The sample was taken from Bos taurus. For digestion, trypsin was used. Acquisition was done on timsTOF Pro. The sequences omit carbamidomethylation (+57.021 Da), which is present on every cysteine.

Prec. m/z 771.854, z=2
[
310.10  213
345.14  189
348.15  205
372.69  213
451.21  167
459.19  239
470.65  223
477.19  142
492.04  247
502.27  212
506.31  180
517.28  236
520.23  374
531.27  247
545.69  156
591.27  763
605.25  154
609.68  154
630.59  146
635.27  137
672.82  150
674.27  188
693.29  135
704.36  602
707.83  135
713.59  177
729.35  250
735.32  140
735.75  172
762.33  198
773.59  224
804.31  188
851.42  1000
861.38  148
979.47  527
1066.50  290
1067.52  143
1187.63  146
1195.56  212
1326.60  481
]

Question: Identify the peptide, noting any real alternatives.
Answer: EAFESQFLADTER
Estimated probability: 99%

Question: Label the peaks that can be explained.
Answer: 851.42 [y7], 591.27 [y5], 704.36 [y6], 979.47 [y8], 520.23 [y4], 1066.50 [y9], 459.19 [b4-H2O], 1195.56 [y10], 348.15 [b3], 345.14 [int. ESQ], 674.27 [b6-H2O], 477.19 [b4]

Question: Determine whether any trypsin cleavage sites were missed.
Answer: The peptide contains none.

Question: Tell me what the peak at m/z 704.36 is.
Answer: What appears at m/z 704.36 is y6, namely the last 6 residues (LADTER), charge 1+.

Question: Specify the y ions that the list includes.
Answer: y4, y5, y6, y7, y8, y9 and y10.

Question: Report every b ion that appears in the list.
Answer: b3 and b4.